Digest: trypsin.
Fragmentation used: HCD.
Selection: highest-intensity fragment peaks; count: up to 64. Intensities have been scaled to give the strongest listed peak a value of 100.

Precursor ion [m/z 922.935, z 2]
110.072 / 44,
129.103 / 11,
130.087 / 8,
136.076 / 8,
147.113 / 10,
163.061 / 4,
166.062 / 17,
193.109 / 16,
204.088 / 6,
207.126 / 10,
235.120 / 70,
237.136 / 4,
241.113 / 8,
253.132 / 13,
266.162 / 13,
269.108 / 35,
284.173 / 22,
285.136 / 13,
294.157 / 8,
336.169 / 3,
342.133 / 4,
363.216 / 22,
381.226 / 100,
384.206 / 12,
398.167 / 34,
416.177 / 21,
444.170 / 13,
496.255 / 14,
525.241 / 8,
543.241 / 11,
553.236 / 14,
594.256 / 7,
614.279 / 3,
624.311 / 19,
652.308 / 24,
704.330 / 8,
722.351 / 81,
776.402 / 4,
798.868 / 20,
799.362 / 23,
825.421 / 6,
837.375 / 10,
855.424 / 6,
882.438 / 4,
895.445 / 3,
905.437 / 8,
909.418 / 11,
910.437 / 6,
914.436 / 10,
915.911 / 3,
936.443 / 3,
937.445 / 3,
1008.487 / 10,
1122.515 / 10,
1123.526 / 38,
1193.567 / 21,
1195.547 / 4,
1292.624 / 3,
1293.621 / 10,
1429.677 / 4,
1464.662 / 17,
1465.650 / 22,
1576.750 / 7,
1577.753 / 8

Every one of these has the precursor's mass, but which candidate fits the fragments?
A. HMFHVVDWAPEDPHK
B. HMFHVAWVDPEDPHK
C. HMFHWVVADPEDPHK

B (HMFHVAWVDPEDPHK).

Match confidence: near certain, 99%
Peaks accounted for:
Imm-H 110.072
y1-18 129.103
y1-17 130.087
y1 147.113
int(PH-28) 207.126
int(PH) 235.120
int(HV) 237.136
a2 241.113
y2-18 266.162
b2 269.108
y2 284.173
int(FH) 285.136
int(DPE) 342.133
y3-18 363.216
y3 381.226
int(FHV) 384.206
b3-18 398.167
b3 416.177
y4 496.255
a4 525.241
b4 553.236
a5 624.311
b5 652.308
y6-18 704.330
y6 722.351
y7 837.375
b7 909.418
y8 936.443
y8 13C 937.445
b8 1008.487
y9 1122.515
b9 1123.526
y10 1193.567
y11 1292.624
y12 1429.677
b12 1464.662
y13 1576.750
y13 13C 1577.753